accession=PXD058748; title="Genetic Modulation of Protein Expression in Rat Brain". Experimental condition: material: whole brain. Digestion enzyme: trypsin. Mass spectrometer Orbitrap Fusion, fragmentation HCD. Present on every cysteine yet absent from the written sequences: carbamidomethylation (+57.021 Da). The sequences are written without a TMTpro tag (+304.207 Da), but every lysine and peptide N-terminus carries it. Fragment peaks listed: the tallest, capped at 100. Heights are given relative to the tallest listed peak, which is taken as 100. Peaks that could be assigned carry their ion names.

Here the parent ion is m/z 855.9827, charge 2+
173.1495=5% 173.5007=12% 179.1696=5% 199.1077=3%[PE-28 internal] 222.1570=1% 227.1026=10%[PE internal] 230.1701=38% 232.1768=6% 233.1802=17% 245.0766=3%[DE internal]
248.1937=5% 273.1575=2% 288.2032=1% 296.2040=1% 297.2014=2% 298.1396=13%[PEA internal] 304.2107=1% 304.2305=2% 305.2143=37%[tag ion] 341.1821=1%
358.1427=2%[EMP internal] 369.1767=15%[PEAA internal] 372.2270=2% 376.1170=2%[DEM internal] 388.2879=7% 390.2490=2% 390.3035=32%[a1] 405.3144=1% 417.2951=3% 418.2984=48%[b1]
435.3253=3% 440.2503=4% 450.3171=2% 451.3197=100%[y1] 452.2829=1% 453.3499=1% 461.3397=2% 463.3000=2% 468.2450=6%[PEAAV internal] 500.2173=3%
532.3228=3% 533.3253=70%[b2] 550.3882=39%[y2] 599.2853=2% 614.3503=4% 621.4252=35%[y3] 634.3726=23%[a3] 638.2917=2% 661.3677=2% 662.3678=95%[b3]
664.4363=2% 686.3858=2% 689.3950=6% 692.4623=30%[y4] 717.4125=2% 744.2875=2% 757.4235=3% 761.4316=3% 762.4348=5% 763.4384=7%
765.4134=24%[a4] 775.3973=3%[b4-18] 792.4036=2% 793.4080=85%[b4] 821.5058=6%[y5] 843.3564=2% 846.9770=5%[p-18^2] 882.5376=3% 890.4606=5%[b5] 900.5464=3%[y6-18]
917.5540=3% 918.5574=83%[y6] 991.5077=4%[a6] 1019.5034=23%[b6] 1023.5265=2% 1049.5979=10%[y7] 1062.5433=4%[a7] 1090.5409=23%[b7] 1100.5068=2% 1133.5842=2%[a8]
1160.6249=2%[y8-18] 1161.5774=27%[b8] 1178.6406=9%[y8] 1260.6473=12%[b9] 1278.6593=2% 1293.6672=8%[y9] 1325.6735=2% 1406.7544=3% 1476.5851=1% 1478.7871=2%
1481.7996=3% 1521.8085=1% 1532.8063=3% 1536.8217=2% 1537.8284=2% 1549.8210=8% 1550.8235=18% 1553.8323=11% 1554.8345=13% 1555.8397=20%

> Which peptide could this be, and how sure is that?
#1 IDEMPEAAVK, 99%

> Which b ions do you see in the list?
b1, b2, b3, b4, b5, b6, b7, b8 and b9.